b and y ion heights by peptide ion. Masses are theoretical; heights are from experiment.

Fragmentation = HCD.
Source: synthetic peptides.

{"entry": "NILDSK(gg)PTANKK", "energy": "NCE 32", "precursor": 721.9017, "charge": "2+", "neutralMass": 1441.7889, "mz": [147.113, 228.134, 275.208, 341.218, 389.251, 456.245, 460.288, 494.283, 543.277, 551.796, 561.336, 608.338, 658.388, 664.880, 785.415, 900.526, 987.558, 1102.585, 1215.669], "ab": [70, 699, 60, 170, 100, 80, 70, 120, 50, 110, 40, 629, 999, 190, 90, 140, 420, 809, 759], "label": ["y1", "b2", "y2", "b3", "y3", "b4", "y4", "y8++", "b5", "y9++", "y5", "y10++", "y6", "y11++", "b6", "y7", "y8", "y9", "y10"]}

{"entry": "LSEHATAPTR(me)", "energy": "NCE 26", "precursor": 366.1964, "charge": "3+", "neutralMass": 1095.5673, "mz": [189.135, 194.121, 201.123, 229.640, 234.116, 290.182, 355.677, 384.212, 387.235, 448.733, 458.272, 467.225, 492.249, 538.262, 559.320, 630.357, 639.310, 710.347, 767.416], "ab": [150, 290, 40, 10, 30, 120, 10, 989, 709, 90, 320, 30, 999, 40, 639, 739, 60, 20, 90], "label": ["y1", "y3++", "b2", "y4++", "b4++", "y2", "b7++", "y7++", "y3", "y8++", "y4", "b4", "y9++", "b5", "y5", "y6", "b6", "b7", "y7"]}

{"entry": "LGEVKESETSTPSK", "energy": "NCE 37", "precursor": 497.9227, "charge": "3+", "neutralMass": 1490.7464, "mz": [147.113, 171.113, 234.145, 300.155, 331.198, 399.224, 432.245, 519.277, 547.272, 596.806, 620.325, 656.361, 689.838, 743.393, 749.368, 836.400, 872.436, 965.442, 1093.537], "ab": [160, 180, 230, 90, 999, 20, 140, 130, 180, 60, 180, 20, 130, 30, 60, 230, 20, 290, 120], "label": ["y1", "b2", "y2", "b3", "y3", "b4", "y4", "y5", "y10++", "y11++", "y6", "b6", "y13++", "b7", "y7", "y8", "b8", "y9", "y10"]}

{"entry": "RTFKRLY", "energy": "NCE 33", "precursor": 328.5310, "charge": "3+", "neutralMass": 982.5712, "mz": [182.081, 258.156, 295.165, 345.214, 363.719, 405.224, 451.266, 533.319, 579.361, 726.430], "ab": [360, 789, 60, 569, 50, 290, 999, 290, 769, 60], "label": ["y1", "b2", "y2", "b5++", "y5++", "b3", "y3", "b4", "y4", "y5"]}

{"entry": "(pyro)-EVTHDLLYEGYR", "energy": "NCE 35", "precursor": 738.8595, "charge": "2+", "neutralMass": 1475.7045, "mz": [175.119, 312.155, 338.182, 395.204, 449.214, 524.246, 564.241, 583.285, 633.809, 677.325, 687.310, 790.409, 800.394, 913.478, 953.473, 1028.505, 1082.515, 1139.537, 1165.564, 1266.611], "ab": [260, 50, 50, 490, 270, 230, 999, 350, 70, 360, 569, 160, 519, 539, 30, 769, 20, 20, 100, 20], "label": ["y1", "b3", "y2", "y3", "b4", "y4", "b5", "y9++", "y10++", "b6", "y5", "b7", "y6", "y7", "b8", "y8", "b9", "b10", "y9", "y10"]}

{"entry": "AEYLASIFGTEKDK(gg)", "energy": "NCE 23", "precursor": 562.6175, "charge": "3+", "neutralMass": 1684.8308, "mz": [201.087, 261.156, 364.150, 367.688, 376.183, 396.198, 469.733, 477.234, 504.278, 526.275, 548.271, 569.791, 605.309, 633.320, 635.304, 661.851, 734.368, 743.383, 748.388, 791.389, 807.904, 938.458, 952.477, 1051.542, 1138.574, 1209.611], "ab": [539, 70, 250, 50, 30, 40, 180, 110, 60, 50, 70, 150, 420, 90, 60, 310, 240, 999, 30, 370, 40, 340, 20, 20, 30, 30], "label": ["b2", "y1", "b3", "y5++", "y2", "y6++", "y7++", "b4", "y3", "y8++", "b5", "y9++", "y10++", "y4", "b6", "y11++", "y5", "y12++", "b7", "y6", "y13++", "y7", "b9", "y8", "y9", "y10"]}

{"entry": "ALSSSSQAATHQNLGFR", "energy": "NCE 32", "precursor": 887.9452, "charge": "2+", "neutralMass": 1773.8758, "mz": [175.119, 185.128, 272.160, 322.187, 359.193, 379.209, 446.225, 486.754, 492.293, 522.273, 533.257, 557.791, 606.336, 621.821, 661.315, 665.337, 708.853, 732.352, 734.394, 752.369, 795.885, 803.389, 852.427, 871.453, 904.437, 972.501, 1041.496, 1043.538, 1114.575, 1169.555, 1242.634, 1283.597, 1329.666, 1396.682, 1416.698, 1453.703, 1503.730, 1590.762, 1600.771], "ab": [227, 363, 182, 61, 30, 318, 45, 30, 136, 61, 30, 106, 363, 61, 76, 182, 257, 121, 484, 257, 560, 45, 106, 787, 30, 833, 76, 999, 878, 61, 363, 61, 379, 45, 227, 30, 121, 166, 45], "label": ["y1", "b2", "b3", "y2", "b4", "y3", "b5", "y8++", "y4", "y9++", "b6", "y10++", "y5", "y11++", "b7", "y12++", "y13++", "b8", "y6", "y14++", "y15++", "b9", "y16++", "y7", "b10", "y8", "b11", "y9", "y10", "b12", "y11", "b13", "y12", "b14", "y13", "b15", "y14", "y15", "b16"]}

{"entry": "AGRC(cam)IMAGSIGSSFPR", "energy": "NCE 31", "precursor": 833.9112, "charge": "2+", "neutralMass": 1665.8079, "mz": [175.119, 272.172, 285.167, 419.240, 445.198, 452.710, 558.282, 581.279, 593.304, 650.326, 689.322, 760.359, 763.410, 769.882, 817.381, 850.442, 904.413, 907.463, 978.500, 1017.497, 1074.518, 1109.541, 1222.625, 1248.582, 1382.656, 1395.651], "ab": [447, 710, 644, 184, 237, 105, 118, 105, 105, 381, 171, 197, 210, 210, 131, 184, 210, 815, 802, 158, 145, 999, 447, 263, 500, 552], "label": ["y1", "y2", "b3", "y3", "b4", "b9++", "b5", "b12++", "y5", "y6", "b6", "b7", "y7", "y14++", "b8", "y8", "b9", "y9", "y10", "b10", "b11", "y11", "y12", "b13", "y13", "b14"]}

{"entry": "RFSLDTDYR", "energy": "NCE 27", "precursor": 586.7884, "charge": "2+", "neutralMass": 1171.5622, "mz": [175.119, 338.182, 554.257, 619.320, 835.394, 998.458, 1016.468], "ab": [133, 999, 333, 333, 932, 67, 133], "label": ["y1", "y2", "y4", "b5", "b7", "b8", "y8"]}

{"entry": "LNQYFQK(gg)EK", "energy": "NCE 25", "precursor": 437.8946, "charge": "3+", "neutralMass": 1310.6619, "mz": [147.113, 228.134, 276.155, 323.680, 356.193, 397.214, 478.745, 518.293, 519.256, 542.775, 646.352, 666.325, 793.420, 956.484], "ab": [440, 200, 240, 50, 260, 60, 80, 999, 519, 90, 460, 130, 200, 150], "label": ["y1", "b2", "y2", "y4++", "b3", "y5++", "y6++", "y3", "b4", "y7++", "y4", "b5", "y5", "y6"]}

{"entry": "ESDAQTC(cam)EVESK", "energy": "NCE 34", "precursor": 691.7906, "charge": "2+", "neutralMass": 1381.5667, "mz": [147.113, 217.082, 234.145, 332.109, 363.187, 376.168, 403.146, 462.256, 531.205, 591.298, 632.252, 751.329, 852.377, 980.435, 1051.472, 1166.499, 1253.531], "ab": [150, 100, 629, 240, 400, 20, 70, 360, 30, 220, 10, 490, 999, 260, 170, 140, 20], "label": ["y1", "b2", "y2", "b3", "y3", "y6++", "b4", "y4", "b5", "y5", "b6", "y6", "y7", "y8", "y9", "y10", "y11"]}

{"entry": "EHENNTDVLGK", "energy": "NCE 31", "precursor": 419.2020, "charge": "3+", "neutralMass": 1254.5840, "mz": [147.113, 159.113, 204.134, 267.109, 317.218, 396.151, 416.287, 510.194, 531.314, 624.237, 632.361, 840.312], "ab": [420, 30, 999, 330, 899, 210, 390, 140, 599, 160, 100, 50], "label": ["y1", "y3++", "y2", "b2", "y3", "b3", "y4", "b4", "y5", "b5", "y6", "b7"]}